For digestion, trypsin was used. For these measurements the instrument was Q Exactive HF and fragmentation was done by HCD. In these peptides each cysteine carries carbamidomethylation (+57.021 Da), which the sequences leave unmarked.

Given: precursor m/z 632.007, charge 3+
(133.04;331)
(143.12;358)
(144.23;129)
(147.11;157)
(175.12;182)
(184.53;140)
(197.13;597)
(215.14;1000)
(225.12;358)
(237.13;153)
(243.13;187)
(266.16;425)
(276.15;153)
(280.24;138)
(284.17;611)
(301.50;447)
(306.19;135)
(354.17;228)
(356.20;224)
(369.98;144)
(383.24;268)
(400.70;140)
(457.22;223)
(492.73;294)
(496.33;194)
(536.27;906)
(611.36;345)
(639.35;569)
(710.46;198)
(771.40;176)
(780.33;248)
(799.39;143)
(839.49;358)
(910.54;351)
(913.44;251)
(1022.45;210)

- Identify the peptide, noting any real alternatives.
  AQRPSVCNAAETLLVHK (0.99)

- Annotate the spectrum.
  284.17 [y2]; 639.35 [b6]; 266.16 [y2-H2O]; 839.49 [y7]; 910.54 [y8]; 611.36 [a6]; 133.04 [Imm-C(cam)]; 492.73 [b9++]; 383.24 [y3]; 913.44 [b8]; 356.20 [b3]; 457.22 [b8++]; 710.46 [y6]; 496.33 [y4]; 771.40 [a7]; 147.11 [y1]; 799.39 [b7]

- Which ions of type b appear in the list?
  b3, b6, b7, b8 and b9.

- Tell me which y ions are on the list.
  y1, y2, y3, y4, y6, y7 and y8.